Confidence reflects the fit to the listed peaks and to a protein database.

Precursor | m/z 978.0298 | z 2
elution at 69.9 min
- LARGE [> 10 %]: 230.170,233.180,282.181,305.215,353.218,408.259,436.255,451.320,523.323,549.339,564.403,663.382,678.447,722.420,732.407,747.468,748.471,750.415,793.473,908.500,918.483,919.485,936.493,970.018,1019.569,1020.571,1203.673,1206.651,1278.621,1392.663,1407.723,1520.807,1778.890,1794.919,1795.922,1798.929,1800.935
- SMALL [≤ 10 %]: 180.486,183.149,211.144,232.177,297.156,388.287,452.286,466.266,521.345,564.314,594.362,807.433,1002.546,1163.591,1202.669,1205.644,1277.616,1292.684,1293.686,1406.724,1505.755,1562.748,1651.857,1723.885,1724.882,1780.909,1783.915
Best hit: (+304.21)-MLNSWPEDNIK(+304.21) 99%
PTMs: a TMTpro tag on the N-terminus and a TMTpro tag on K11 | Formula: C75[13C]14H141N17[15N]4O25S | Theoretical neutral mass: 1954.0479 Da | Mass error: -1.5 ppm | Intensity explained: 59% | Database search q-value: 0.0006 | Protein match: NADP-dependent malic enzyme, mitochondrial (Me3, Q8BMF3) | Precursor neutral mass: 1954.045 Da
Identified fragments: tag ion (305.215) | a1 (408.259) | b1 (436.255) | y1 (451.320) | a2 (521.345) | b2 (549.339) | y2 (564.403) | b3 (663.382) | y3 (678.447) | a4 (722.420) | b4-H2O (732.407) | b4 (750.415) | y4 (793.473) | a5 (908.500) | b5-H2O (918.483) | b5 (936.493) | y6-NH3 (1002.546) | y6 (1019.569) | y6 13C (1020.571) | y7 (1205.644) | b8 (1277.616) | y8 (1292.684) | y8 13C (1293.686) | y9 (1406.724)

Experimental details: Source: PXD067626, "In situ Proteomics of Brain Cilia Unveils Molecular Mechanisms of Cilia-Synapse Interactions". Source organism: Mus musculus. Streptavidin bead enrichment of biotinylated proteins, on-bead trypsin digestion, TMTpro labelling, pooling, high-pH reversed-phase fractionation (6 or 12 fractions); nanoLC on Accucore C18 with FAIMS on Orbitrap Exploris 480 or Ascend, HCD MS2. Recorded for this sample: extract: streptavidin-enriched biotinylated proteins; fraction: fraction 7. Protein cleavage by trypsin. MS2 fragmentation method: HCD.